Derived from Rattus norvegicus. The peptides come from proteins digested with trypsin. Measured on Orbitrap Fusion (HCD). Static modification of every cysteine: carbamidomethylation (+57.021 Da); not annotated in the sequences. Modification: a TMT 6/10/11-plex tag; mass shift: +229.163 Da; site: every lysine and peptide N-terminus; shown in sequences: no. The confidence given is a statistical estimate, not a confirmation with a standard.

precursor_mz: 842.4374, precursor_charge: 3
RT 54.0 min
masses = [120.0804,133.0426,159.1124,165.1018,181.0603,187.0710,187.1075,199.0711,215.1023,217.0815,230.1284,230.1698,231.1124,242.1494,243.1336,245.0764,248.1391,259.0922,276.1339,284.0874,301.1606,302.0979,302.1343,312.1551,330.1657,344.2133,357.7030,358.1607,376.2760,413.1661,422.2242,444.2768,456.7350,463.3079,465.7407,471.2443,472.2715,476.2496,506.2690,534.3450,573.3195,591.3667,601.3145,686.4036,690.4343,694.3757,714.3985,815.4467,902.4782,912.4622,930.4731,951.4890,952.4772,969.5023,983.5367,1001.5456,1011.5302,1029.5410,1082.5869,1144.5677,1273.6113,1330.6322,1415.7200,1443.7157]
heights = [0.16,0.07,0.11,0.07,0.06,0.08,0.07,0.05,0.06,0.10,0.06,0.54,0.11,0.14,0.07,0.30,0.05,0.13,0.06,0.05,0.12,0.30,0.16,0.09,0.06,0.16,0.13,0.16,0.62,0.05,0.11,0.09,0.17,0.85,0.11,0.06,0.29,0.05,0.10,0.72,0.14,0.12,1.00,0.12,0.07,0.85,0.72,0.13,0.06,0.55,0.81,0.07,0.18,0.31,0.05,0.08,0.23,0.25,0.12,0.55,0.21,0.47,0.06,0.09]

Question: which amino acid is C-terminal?
K = lysine.

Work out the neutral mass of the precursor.
Applying (m/z − 1.00728) × 3 yields 2524.290 Da.

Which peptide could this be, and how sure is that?
NQELESVDEGLLQFCASK
Confidence in the match: very high, 99%

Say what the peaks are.
y1 +K	376.2760
y2 +S	463.3079
y3 +A	534.3450
y4 +C	694.3757
y6 +QF	969.5023
y7 +L	1082.5869
b1 +N	344.2133
b2 +Q	472.2715
b3 +E	601.3145
b4 +L	714.3985
b6 +ES	930.4731
b7 +V	1029.5410
b8 +D	1144.5677
b9 +E	1273.6113
b10 +G	1330.6322
b11 +L	1443.7157
y6-H2O	951.4890
y6-NH3	952.4772
y6-H2O^2	476.2496
b6-H2O	912.4622
b7-H2O	1011.5302
a2	444.2768
a3	573.3195
a4	686.4036
a6	902.4782
a7	1001.5456
a11	1415.7200
int SV-CO	159.1124
int EG	187.0710
int SV	187.1075
int ES-H2O	199.0711
int VD	215.1023
int ES	217.0815
int LQ	242.1494
int EL	243.1336
int DE	245.0764
int QF-CO	248.1391
int QF	276.1339
int DEG-H2O	284.0874
int DEG	302.0979
int SVD	302.1343
int LES-H2O	312.1551
int LES	330.1657
immonium F	120.0804
immonium C(cam)	133.0426
intact tag	230.1698

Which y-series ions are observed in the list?
y1, y2, y3, y4, y6 and y7.

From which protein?
Rab3 GTPase-activating protein non-catalytic subunit (Rab3gap2, Q5U1Z0), residues 620 to 637; the same sequence is also encoded elsewhere (other genes: 1).

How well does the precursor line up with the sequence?
Theory gives m/z 842.4368; the error is then +0.7 ppm.

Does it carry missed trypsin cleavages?
Zero.